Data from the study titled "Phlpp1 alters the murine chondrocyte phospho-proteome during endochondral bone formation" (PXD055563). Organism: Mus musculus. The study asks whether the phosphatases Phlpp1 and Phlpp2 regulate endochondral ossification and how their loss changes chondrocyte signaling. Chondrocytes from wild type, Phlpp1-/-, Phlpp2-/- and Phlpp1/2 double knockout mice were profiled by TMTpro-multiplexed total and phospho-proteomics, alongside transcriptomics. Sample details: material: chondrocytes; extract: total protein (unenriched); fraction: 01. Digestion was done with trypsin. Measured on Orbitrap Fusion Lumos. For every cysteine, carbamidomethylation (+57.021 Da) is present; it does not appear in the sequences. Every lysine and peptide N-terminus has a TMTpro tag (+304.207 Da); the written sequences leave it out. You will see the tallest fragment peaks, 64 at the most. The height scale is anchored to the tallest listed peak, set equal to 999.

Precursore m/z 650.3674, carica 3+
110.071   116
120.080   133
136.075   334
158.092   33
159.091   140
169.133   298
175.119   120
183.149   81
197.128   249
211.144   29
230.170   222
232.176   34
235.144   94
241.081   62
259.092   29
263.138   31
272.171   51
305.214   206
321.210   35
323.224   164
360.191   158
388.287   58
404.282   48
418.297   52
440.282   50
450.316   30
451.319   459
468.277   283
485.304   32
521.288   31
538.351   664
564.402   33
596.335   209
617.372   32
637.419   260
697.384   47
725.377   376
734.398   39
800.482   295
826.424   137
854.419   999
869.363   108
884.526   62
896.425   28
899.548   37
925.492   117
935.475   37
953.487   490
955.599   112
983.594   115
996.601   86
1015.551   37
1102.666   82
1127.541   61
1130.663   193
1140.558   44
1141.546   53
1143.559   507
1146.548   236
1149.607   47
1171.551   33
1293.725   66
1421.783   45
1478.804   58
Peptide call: YQEEVPVYVSK
Confidence: 0.99
Modifications: only the fixed ones | Calculated monoisotopic mass: 1948.0803 Da | Backbone bonds with an ion: 10 of 10
Annotation: 451.319 [y1], 538.351 [y2], 637.419 [y3], 800.482 [y4], 899.548 [y5], 996.601 [y6], 468.277 [b1], 596.335 [b2], 725.377 [b3], 854.419 [b4], 953.487 [b5], 1149.607 [b7], 935.475 [b5-H2O], 440.282 [a1], 697.384 [a3], 826.424 [a4], 925.492 [a5], 169.133 [int(VP-CO)], 197.128 [int(VP)], 235.144 [int(VY-CO)], 241.081 [int(EE-H2O)], 259.092 [int(EE)], 263.138 [int(VY)], 360.191 [int(PVY)], 136.075 [Imm-Y], 305.214 [tag ion]